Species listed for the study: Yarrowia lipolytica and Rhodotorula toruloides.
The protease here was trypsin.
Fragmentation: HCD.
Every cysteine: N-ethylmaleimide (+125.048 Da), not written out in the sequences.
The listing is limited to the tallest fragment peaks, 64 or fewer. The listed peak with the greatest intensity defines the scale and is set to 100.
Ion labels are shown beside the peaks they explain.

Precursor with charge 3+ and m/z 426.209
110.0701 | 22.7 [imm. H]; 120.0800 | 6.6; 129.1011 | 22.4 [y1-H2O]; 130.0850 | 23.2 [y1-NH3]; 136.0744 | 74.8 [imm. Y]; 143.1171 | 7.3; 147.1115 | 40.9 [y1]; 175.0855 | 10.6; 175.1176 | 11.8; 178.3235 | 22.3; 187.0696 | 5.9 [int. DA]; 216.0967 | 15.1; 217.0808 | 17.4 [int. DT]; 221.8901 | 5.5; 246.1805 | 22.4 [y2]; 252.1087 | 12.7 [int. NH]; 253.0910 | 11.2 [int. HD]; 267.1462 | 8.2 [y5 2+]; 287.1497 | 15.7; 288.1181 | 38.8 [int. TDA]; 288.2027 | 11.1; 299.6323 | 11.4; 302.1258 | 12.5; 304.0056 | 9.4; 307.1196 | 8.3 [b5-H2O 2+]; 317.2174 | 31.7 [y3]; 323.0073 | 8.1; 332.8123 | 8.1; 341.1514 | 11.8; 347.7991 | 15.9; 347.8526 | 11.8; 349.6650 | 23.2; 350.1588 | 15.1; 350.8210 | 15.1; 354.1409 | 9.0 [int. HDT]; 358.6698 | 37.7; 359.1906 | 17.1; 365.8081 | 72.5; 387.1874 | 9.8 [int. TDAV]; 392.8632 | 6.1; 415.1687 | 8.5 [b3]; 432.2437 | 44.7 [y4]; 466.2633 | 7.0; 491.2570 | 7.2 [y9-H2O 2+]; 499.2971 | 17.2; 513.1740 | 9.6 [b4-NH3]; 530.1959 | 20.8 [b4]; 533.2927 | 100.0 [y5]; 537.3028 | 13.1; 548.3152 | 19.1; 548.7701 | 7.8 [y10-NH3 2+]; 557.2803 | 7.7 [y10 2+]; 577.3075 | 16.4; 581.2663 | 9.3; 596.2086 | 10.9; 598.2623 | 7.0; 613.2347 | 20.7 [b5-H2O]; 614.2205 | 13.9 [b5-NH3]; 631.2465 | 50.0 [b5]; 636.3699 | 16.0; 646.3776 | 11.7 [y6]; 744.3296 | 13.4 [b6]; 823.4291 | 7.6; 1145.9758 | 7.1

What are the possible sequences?
YNHDTLTDAVK - high

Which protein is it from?
Autophagy-related protein 11 (RHTO0S_13e00276g, A0A061B9S7, Rhodotorula toruloides), residues 924 to 934 (shared; other genes: 2).

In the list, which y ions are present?
y1, y2, y3, y4, y5, y6 and y10.

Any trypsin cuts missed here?
Missed cleavages: none.

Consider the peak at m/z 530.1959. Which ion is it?
The peak at m/z 530.1959 is assigned to b4, which represents the first 4 residues (YNHD), charge 1+.